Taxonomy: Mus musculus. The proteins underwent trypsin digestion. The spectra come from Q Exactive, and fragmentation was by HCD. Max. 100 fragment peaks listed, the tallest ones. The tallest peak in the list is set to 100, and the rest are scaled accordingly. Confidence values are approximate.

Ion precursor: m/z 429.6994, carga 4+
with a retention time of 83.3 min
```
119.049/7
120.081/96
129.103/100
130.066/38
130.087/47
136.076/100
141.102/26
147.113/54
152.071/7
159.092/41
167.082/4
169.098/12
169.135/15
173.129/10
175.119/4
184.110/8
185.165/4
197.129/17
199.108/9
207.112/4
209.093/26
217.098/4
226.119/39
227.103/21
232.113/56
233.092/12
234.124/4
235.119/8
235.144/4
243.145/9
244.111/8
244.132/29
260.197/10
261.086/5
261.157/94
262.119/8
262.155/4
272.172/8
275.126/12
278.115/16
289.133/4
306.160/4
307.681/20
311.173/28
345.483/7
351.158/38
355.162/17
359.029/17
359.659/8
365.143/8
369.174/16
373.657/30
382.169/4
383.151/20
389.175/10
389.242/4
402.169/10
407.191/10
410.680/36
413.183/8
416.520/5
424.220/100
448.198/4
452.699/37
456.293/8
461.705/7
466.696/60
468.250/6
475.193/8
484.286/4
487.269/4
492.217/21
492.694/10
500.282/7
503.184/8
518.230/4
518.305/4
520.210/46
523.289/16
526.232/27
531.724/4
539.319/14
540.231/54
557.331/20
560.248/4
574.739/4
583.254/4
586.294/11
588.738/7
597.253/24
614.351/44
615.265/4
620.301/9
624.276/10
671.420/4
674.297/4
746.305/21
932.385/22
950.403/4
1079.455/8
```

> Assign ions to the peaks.
120.081 = imm F, 129.103 = y1-H2O, 130.087 = y1-NH3, 136.076 = imm Y, 147.113 = y1, 159.092 = imm W, 199.108 = internal-PE-CO, 209.093 = internal-PE-H2O, 227.103 = internal-PE, 234.124 = internal-FN-CO, 235.119 = internal-HP, 243.145 = y2-H2O, 244.132 = y2-NH3, 261.157 = y2, 262.119 = internal-FN, 275.126 = internal-HH, 278.115 = internal-YN, 365.143 = b3-H2O, 373.657 = b6 2+, 383.151 = b3, 407.191 = y3-NH3, 413.183 = internal-PEW, 424.220 = y3, 448.198 = internal-WFN, 466.696 = b7 2+, 492.217 = a4, 503.184 = b4-NH3, 520.210 = b4, 523.289 = y4, 540.231 = b8 2+, 560.248 = internal-PEWF, 588.738 = b9-NH3 2+, 597.253 = b9 2+, 620.301 = y5-NH3, 674.297 = internal-PEWFN, 746.305 = b6, 932.385 = b7, 1079.455 = b8

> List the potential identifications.
MNHHPEWFNVYNK 99%

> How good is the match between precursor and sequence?
A theoretical m/z of 429.6991 puts the error at +0.6 ppm.

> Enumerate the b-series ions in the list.
b3, b4, b6, b7, b8 and b9.